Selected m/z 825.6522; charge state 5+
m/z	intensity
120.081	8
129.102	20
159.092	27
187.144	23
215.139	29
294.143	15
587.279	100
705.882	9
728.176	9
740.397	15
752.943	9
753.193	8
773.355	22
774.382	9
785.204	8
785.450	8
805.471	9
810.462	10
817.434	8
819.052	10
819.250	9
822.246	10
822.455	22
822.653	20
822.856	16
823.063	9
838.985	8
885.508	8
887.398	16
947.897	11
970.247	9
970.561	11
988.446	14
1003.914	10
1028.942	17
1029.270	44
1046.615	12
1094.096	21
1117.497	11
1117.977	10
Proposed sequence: EISIFKPSDRIGKPYIQVDPKKIVGVVETNWPDEAR
Estimated confidence: 60%
Measured neutral mass: 4123.225 Da
Peak annotations: imm. F 120.081, imm. W 159.092, a(2) 215.139, y(5) 2+ 294.143, y(5) 587.279, y(6) 773.355, precursor-NH3 5+ 822.246, y(7) 887.398, y(8) 988.446, b(19) 2+ 1094.096, y(9) 1117.497, b(30) 3+ 1117.977

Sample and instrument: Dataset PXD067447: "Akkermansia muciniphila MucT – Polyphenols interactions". Taxon: Akkermansia muciniphila ATCC BAA-835. Conditions of this sample: strain: MucT (ATCC BAA-835); material: cells; medium: basal medium; treatment: vehicle control; time: 12 h. The proteins had been digested by trypsin. Data were collected with HCD fragmentation on Orbitrap Exploris 480.